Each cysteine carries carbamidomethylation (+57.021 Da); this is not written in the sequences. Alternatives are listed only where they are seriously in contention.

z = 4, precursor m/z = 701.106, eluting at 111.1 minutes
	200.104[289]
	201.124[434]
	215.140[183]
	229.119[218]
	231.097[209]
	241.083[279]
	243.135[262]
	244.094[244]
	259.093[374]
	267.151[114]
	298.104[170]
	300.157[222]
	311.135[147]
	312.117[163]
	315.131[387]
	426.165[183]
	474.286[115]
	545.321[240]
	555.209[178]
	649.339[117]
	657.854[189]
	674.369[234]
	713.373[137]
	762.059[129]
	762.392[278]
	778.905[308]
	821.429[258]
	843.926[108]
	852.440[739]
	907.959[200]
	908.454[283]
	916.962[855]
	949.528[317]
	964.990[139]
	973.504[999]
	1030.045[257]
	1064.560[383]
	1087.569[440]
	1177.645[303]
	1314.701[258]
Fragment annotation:
y_3 +WIR: 474.286
y_4 +A: 545.321
y_5 +E: 674.369
y_6 +F: 821.429
y_7 +K: 949.528
y_8 +D: 1064.560
y_9 +L: 1177.645
y_10 +H: 1314.701
y_10++: 657.854
y_12++ +NQ: 778.905
y_13++ +F: 852.440
y_14++ +E: 916.962
y_15++ +L: 973.504
y_15+++: 649.339
y_16++ +I: 1030.045
y_17++ +D: 1087.569
b_3 +GLE: 300.157
y_11-NH3++: 713.373
y_13-NH3++: 843.926
y_14-H2O++: 907.959
y_14-NH3++: 908.454
y_15-NH3++: 964.990
int AQ: 200.104
int DI-CO: 201.124
int LE-CO: 215.140
int DI: 229.119
int EE-CO: 231.097
int EE-H2O: 241.083
int LE: 243.135
int QD: 244.094
int EE: 259.093
int AQD: 315.131
Top hit: GLEEAQDILEFNQHLDKFEAWIR
Conf.: 99%
Other contenders: n/a
Modified residues: none; Chemical formula: C127H189N33O39; Explained intensity: 88%; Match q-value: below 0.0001; Order not fixed by the main ion series: G1-E3, E4-Q6, N12-Q13, W21-R23

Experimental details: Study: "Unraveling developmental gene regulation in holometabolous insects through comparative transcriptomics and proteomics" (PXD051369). Source organism: Bombyx mori. Sample details: material: whole animal; time: pupa, day 3 post-pupation; stage: pupa. The protein sample was treated with trypsin for digestion. MS/MS on Orbitrap Exploris 480, fragmentation by HCD.